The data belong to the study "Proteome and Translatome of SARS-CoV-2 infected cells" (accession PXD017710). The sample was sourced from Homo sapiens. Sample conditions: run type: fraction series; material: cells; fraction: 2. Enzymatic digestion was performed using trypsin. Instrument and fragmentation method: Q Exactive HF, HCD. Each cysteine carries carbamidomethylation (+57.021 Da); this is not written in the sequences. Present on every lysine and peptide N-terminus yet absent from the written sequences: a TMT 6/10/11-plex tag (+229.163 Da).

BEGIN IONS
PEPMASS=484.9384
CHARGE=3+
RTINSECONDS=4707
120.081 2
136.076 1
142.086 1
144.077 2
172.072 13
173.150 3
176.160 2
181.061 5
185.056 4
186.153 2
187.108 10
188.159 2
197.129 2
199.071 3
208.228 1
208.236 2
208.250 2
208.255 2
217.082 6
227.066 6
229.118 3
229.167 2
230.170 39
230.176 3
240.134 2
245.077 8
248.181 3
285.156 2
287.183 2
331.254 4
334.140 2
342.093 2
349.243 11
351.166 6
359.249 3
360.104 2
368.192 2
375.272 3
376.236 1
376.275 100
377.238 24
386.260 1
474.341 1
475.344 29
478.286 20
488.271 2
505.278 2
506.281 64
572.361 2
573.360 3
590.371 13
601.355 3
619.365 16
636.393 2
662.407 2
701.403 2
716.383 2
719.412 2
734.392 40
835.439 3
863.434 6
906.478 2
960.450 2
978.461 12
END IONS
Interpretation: FELDEDVK (0.99)
Molecular formula: C60[13C]8H107N11[15N]2O21 | Theoretical neutral mass: 1451.7914 Da | Explained intensity: 81% | Backbone bonds with an ion: 7 of 7 | Source protein: Ubiquitin carboxyl-terminal hydrolase 5 (USP5, P45974) | Location: 114-121 | Observed mass: 1451.793 Da
What each peak is: y1 = 376.275 | y2 = 475.344 | y3 = 590.371 | y4 = 719.412 | b1 = 377.238 | b2 = 506.281 | b3 = 619.365 | b4 = 734.392 | b5 = 863.434 | b6 = 978.461 | y1-NH3 = 359.249 | y3-H2O = 572.361 | y4-H2O = 701.403 | b2-H2O = 488.271 | b3-H2O = 601.355 | b4-H2O = 716.383 | b6-H2O = 960.450 | a1 = 349.243 | a2 = 478.286 | a5 = 835.439 | int. DE-CO = 217.082 | int. DE-H2O = 227.066 | int. LD = 229.118 | int. DE = 245.077 | int. DED-H2O = 342.093 | int. DED = 360.104 | imm(F) = 120.081 | cleaved tag = 230.170